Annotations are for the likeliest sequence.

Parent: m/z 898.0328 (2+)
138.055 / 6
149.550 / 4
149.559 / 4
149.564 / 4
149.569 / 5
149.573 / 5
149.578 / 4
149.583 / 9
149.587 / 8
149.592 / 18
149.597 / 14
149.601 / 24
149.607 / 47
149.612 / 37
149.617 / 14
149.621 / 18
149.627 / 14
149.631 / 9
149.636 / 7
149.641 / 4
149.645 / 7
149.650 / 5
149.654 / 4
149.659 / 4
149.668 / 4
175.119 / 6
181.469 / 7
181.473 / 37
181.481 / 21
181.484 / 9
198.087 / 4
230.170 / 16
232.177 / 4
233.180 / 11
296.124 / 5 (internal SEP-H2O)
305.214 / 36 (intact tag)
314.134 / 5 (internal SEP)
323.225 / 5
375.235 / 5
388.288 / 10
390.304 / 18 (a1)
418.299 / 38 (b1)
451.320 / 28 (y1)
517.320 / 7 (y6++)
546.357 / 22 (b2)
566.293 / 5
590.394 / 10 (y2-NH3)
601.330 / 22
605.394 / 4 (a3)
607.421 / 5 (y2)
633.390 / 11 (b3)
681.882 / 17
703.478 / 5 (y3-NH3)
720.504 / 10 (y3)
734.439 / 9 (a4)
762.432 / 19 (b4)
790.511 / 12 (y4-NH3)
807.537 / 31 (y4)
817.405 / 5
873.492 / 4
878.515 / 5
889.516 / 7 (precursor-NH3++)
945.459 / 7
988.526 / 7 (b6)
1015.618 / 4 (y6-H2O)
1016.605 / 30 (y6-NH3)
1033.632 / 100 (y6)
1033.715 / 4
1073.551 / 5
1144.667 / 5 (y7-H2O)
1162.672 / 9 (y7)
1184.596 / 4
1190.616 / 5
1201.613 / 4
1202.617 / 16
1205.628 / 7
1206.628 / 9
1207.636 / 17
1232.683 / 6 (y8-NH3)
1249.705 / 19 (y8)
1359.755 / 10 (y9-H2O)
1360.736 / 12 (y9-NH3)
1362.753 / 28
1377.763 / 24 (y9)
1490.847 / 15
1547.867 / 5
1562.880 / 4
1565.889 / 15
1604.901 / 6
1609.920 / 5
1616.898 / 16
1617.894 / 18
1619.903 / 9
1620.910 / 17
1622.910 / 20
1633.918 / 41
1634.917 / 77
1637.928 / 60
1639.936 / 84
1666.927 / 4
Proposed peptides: {"[TMTpro]-LQSEPESIRK[TMTpro]": 0.99}
Molecular formula: C66[13C]14H137N17[15N]4O24
Calculated monoisotopic mass: 1794.0496 Da
Intensity explained: 34%
Precursor neutral mass: 1794.051 Da
Order not fixed by the main ion series: P5-E6

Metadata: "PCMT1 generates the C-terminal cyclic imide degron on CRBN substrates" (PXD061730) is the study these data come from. Organisms in this study: Homo sapiens and Mus musculus. Proteolysis: trypsin. Note that the data were acquired on Orbitrap Eclipse with HCD fragmentation.